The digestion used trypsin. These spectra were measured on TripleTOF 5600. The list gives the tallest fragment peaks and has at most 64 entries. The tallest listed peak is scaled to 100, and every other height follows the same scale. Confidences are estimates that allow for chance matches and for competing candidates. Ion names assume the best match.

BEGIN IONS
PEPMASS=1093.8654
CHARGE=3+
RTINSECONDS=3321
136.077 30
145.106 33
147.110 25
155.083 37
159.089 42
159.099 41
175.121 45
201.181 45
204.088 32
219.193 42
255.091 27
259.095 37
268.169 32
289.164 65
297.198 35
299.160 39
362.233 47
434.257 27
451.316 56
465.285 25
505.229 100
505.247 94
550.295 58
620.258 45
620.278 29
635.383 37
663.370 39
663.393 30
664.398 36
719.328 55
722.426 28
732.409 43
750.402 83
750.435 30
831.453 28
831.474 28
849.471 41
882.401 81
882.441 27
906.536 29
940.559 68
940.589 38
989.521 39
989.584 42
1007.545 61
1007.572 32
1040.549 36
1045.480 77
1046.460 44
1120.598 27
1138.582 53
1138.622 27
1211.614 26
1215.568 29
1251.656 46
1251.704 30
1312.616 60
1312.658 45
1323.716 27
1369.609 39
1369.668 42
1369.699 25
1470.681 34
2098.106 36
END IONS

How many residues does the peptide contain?
A total of 29 residues.

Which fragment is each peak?
136.077 = immonium Y, 155.083 = int GP, 159.089 = immonium W, 175.121 = y1+, 289.164 = y3+, 362.233 = b1+, 465.285 = a2+, 505.229 = y5+, 550.295 = b3+, 620.258 = y6+, 635.383 = a4+, 663.370 = b4+, 719.328 = y7+, 732.409 = b5-H2O+, 750.402 = b5+, 831.474 = b6-H2O+, 849.471 = b6+, 882.401 = y8+, 989.521 = b8-H2O+, 1007.545 = b8+, 1120.598 = b9-H2O+, 1138.582 = b9+, 1215.568 = y11+, 1251.656 = b10+, 1312.616 = y12+, 1470.681 = y14+

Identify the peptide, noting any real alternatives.
1) (itraq8)-GMGLSVGTMIAGWDETGPGLYYVDSEGGR	firm, 99%